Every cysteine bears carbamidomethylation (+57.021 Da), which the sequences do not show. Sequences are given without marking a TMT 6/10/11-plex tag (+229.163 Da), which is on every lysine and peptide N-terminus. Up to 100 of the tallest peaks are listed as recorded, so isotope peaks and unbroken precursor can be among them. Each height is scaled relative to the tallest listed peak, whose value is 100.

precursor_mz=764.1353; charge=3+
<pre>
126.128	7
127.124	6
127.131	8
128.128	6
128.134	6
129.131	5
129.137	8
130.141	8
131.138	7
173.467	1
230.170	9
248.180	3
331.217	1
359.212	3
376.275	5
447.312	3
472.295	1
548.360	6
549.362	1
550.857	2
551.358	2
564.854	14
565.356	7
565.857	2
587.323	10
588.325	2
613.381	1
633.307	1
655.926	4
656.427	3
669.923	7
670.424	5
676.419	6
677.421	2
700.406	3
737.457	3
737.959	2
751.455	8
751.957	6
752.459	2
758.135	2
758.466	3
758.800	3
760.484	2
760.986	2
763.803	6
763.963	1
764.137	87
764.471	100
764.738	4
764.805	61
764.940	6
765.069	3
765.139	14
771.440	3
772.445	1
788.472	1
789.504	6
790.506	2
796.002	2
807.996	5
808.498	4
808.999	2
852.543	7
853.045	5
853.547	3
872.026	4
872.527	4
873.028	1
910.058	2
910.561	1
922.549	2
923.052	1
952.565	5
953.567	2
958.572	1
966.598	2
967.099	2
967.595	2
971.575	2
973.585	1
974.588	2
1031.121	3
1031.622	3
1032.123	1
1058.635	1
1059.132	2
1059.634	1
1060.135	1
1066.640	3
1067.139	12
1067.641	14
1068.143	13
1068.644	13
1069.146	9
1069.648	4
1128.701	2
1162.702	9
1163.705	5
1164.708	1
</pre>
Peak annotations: y1 = 376.28; y2 = 447.31; y3 = 548.36; y4 = 676.42; y5 = 789.50; y6 = 952.57; y8 = 1162.70; y9(2+) = 760.48; y10(2+) = 796.00; y11(2+) = 852.54; y12(2+) = 910.06; y13(2+) = 966.60; b1 = 359.21; b2 = 472.30; b3 = 587.32; b4 = 700.41; b5 = 771.44; b6 = 1128.70; b6(2+) = 564.85; b7(2+) = 613.38; b8(2+) = 669.92; b9(2+) = 751.46; b10(2+) = 808.00; b11(2+) = 872.03; b12(2+) = 922.55; a1 = 331.22; parent-H2O(3+) = 758.14; parent-NH3(3+) = 758.47; parent(3+) = 764.14; tag ion = 230.17; tag reporter = 126.13; tag reporter = 127.12; tag reporter = 127.13; tag reporter = 128.13; tag reporter = 128.13; tag reporter = 129.13; tag reporter = 129.14; tag reporter = 130.14; tag reporter = 131.14; y3 iso1 = 549.36; b6(2+) iso1 = 565.36; b6(2+) iso2 = 565.86; b3 iso1 = 588.33; b8(2+) iso1 = 670.42; y4 iso1 = 677.42; b9(2+) iso1 = 751.96; b9(2+) iso2 = 752.46; parent-NH3(3+) iso1 = 758.80; y9(2+) iso1 = 760.99; parent(3+) iso1 = 764.47; parent(3+) iso2 = 764.81; parent(3+) iso3 = 765.14; b5 iso1 = 772.45; y5 iso1 = 790.51; b10(2+) iso1 = 808.50; b10(2+) iso2 = 809.00; y11(2+) iso1 = 853.05; y11(2+) iso2 = 853.55; b11(2+) iso1 = 872.53; b11(2+) iso2 = 873.03; y12(2+) iso1 = 910.56; b12(2+) iso1 = 923.05; y6 iso1 = 953.57; y13(2+) iso1 = 967.10; y13(2+) iso2 = 967.60; y8 iso1 = 1163.71; y8 iso2 = 1164.71
Candidate: ELDLAKPIYLQTAK
Match probability: 99%
Mods: only the fixed ones; Molecular formula: C98[13C]12H183N20[15N]3O28; Calculated monoisotopic mass: 2289.3917 Da; Share of listed intensity explained: 80%; Bonds covered: 13 of 13; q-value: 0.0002; Protein: S-adenosylmethionine synthase (CTHT_0009260, G0S098); Taxon: Chaetomium thermophilum; Measured neutral mass: 2289.384 Da; Order taken from the database: none

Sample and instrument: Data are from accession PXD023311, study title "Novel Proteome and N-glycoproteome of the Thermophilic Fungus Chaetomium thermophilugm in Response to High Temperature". Biological source: Thermochaetoides thermophila. Sample conditions: strain: CGMCC 3.17990; material: mycelium; medium: CCM medium; time: 3 days growth; temperature: 30, 50 and 55 °C mixed in one TMT set; fraction: 15. The sample was digested using trypsin. Precursors were fragmented using HCD; instrument: Q Exactive Plus.